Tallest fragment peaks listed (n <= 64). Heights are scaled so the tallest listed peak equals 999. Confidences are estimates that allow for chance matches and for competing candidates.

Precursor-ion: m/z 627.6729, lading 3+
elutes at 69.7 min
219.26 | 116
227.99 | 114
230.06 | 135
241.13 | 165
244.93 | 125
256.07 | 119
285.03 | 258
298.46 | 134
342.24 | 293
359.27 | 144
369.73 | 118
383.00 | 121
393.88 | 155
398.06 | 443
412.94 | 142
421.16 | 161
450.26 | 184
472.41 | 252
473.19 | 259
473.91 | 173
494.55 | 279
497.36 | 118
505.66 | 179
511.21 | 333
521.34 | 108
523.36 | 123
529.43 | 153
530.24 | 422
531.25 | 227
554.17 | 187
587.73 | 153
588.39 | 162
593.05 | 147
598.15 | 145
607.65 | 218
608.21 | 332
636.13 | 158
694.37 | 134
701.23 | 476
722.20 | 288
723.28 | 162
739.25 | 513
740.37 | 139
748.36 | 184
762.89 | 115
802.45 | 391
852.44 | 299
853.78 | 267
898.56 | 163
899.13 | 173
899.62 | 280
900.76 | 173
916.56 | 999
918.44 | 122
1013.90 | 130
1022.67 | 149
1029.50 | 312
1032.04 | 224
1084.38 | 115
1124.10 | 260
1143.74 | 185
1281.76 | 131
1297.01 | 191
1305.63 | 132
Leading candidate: LLDPEGNLINTNDLLAR (0.99)
Modified residues: none | Chemical formula: C81H137N23O28 | Theoretical neutral mass: 1880.0003 Da | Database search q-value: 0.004 | Observed mass: 1879.997 Da
Ion assignments:
219.26 | 116 "?"
227.99 | 114 "?"
230.06 | 135 "?"
241.13 | 165 "?"
244.93 | 125 "?"
256.07 | 119 "?"
285.03 | 258 "?"
298.46 | 134 "?"
342.24 | 293 "b3+"
359.27 | 144 "y3+"
369.73 | 118 "?"
383.00 | 121 "?"
393.88 | 155 "?"
398.06 | 443 "?"
412.94 | 142 "?"
421.16 | 161 "b4-H2O+"
450.26 | 184 "?"
472.41 | 252 "y4+"
473.19 | 259 "?"
473.91 | 173 "?"
494.55 | 279 "?"
497.36 | 118 "?"
505.66 | 179 "?"
511.21 | 333 "?"
521.34 | 108 "?"
523.36 | 123 "?"
529.43 | 153 "?"
530.24 | 422 "?"
531.25 | 227 "?"
554.17 | 187 "?"
587.73 | 153 "?"
588.39 | 162 "?"
593.05 | 147 "?"
598.15 | 145 "?"
607.65 | 218 "?"
608.21 | 332 "?"
636.13 | 158 "?"
694.37 | 134 "?"
701.23 | 476 "y6+"
722.20 | 288 "y13++ or b7-NH3+"
723.28 | 162 "?"
739.25 | 513 "b7+"
740.37 | 139 "b7+ iso1"
748.36 | 184 "?"
762.89 | 115 "?"
802.45 | 391 "y7+"
852.44 | 299 "b8+"
853.78 | 267 "?"
898.56 | 163 "?"
899.13 | 173 "?"
899.62 | 280 "?"
900.76 | 173 "?"
916.56 | 999 "y8+"
918.44 | 122 "?"
1013.90 | 130 "?"
1022.67 | 149 "?"
1029.50 | 312 "y9+"
1032.04 | 224 "?"
1084.38 | 115 "?"
1124.10 | 260 "?"
1143.74 | 185 "?"
1281.76 | 131 "?"
1297.01 | 191 "?"
1305.63 | 132 "?"

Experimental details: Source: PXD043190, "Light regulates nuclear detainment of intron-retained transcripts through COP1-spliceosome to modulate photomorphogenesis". The sample under study is from Arabidopsis thaliana. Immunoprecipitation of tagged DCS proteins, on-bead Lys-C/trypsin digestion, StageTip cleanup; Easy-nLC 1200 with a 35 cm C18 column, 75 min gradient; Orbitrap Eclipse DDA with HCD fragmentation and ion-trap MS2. Cleaved with trypsin. Dissociation method: HCD. Fragments were measured at unit resolution, so match them within 0.5 m/z.